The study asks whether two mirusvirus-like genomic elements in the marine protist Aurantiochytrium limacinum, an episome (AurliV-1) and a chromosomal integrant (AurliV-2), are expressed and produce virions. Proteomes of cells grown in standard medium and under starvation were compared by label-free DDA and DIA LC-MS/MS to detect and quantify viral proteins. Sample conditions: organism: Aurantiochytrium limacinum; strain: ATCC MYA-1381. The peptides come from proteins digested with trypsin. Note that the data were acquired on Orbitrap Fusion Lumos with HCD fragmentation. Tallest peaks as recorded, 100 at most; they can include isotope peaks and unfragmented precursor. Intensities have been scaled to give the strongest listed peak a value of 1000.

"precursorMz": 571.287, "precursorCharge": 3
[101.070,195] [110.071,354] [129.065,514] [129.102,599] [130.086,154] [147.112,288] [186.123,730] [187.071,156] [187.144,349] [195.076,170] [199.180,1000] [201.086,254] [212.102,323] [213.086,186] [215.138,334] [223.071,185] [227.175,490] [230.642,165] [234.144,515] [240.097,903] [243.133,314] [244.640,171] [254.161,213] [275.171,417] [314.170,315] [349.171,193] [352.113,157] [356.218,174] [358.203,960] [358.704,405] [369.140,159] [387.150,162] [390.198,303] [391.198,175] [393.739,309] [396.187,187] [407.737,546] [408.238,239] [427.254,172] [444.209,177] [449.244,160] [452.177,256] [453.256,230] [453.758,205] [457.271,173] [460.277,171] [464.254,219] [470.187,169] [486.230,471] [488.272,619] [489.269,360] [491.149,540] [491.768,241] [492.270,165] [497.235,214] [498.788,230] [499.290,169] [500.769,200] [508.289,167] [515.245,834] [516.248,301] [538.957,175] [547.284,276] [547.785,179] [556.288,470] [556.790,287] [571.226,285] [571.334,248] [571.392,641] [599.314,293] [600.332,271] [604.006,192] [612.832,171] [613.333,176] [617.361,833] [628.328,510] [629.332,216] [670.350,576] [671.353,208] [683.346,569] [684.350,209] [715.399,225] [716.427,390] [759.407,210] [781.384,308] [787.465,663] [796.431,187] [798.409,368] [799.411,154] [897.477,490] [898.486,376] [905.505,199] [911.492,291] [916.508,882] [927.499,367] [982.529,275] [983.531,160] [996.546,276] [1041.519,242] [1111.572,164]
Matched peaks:
imm Q 101.070
imm H 110.071
y1-H2O 129.102
y1-NH3 130.086
y1 147.112
y2 234.144
b2-H2O 240.097
int LQ[Deamidated]A 314.170
y3 349.171
b3-H2O 369.140
b3 387.150
int LQ[Deamidated]AL 427.254
b4-H2O 470.187
y4 486.230
y9++ 491.768
y9++ isotope 492.270
y10-H2O++ 547.284
y10-H2O++ isotope 547.785
y10++ 556.288
y10++ isotope 556.790
y5 599.314
y11++ 612.832
y11++ isotope 613.333
y6 670.350
y6 isotope 671.353
y7-NH3 781.384
y7 798.409
y7 isotope 799.411
y8 911.492
y9 982.529
y9 isotope 983.531
y10 1111.572
Proposed peptide: EQETLQ[Deamidated]ALQALHDSK
Estimated confidence: secure
Formula: C72H118N20O28
Explained intensity: 29%
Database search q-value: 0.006